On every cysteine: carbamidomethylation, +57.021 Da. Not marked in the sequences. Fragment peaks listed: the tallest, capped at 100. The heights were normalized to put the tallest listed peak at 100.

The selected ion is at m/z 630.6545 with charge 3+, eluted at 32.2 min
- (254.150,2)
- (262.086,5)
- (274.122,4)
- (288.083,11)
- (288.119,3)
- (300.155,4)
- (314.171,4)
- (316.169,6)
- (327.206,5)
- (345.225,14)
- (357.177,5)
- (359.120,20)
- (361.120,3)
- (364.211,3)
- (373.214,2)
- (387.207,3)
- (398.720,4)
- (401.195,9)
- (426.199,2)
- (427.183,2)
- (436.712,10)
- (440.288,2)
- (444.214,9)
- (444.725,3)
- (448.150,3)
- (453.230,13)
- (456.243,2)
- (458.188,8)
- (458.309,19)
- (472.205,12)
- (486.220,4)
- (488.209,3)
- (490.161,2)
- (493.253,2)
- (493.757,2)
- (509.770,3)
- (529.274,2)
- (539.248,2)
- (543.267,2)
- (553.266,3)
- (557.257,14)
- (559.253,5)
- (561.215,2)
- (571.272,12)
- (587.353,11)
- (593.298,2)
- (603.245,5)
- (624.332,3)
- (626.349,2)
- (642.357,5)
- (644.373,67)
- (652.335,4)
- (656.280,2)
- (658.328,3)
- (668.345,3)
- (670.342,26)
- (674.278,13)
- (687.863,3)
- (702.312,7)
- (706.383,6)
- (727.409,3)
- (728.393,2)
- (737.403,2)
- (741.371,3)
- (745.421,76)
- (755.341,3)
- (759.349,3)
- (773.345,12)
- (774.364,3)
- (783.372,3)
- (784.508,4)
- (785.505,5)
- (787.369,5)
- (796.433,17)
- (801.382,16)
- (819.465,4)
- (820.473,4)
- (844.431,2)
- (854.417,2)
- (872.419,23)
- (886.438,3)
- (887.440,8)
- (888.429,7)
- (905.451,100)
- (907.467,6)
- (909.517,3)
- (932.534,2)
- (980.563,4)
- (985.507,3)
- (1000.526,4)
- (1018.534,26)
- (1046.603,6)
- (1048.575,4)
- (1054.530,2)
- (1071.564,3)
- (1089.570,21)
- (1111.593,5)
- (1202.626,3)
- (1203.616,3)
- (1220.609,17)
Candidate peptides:
- VVDGDAIMAICTGELVAR: 99%
Modified residues: only the fixed ones
Mass error: +1.6 ppm
Matched intensity: 67%
Cleavages seen: 12 of 17
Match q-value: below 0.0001
Protein match: Phosphoglucosamine mutase (glmM, Q1D498)
Protein's organism: Myxococcus xanthus
Order taken from the database: V1-D3, G4-D5, V16-R18
Annotation: 345.225: y3, 458.309: y4, 587.353: y5, 644.373: y6, 745.421: y7, 373.214: y7 2+, 905.451: y8, 453.230: y8 2+, 1018.534: y9, 509.770: y9 2+, 1089.570: y10, 1220.609: y11, 314.171: b3, 486.220: b5, 557.257: b6, 670.342: b7, 801.382: b8, 872.419: b9, 985.507: b10, 727.409: y7-H2O, 728.393: y7-NH3, 364.211: y7-H2O 2+, 887.440: y8-H2O, 888.429: y8-NH3, 1000.526: y9-H2O, 1071.564: y10-H2O, 539.248: b6-H2O, 652.335: b7-H2O, 783.372: b8-H2O, 262.086: internal-CT, 274.122: internal-IC, 288.083: internal-DGD, 288.119: internal-TGE, 300.155: internal-DAI, 316.169: internal-AIM, 357.177: internal-GDAI, 359.120: internal-DGDA, 387.207: internal-AIMA, 448.150: internal-CTGE
Probable second peptide in the scan: LVNLILM[+15.9949]DAIK [z=2] - 327.206: b3, 440.288: b4, 593.298: y5, 706.383: y6, 819.465: y7

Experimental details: Taxon: Myxococcus xanthus DK 1622. Sample conditions: strain: DK1622 background; material: cells. Peptides were generated by digestion with trypsin. Instrument = Orbitrap Exploris 480; fragmentation = HCD.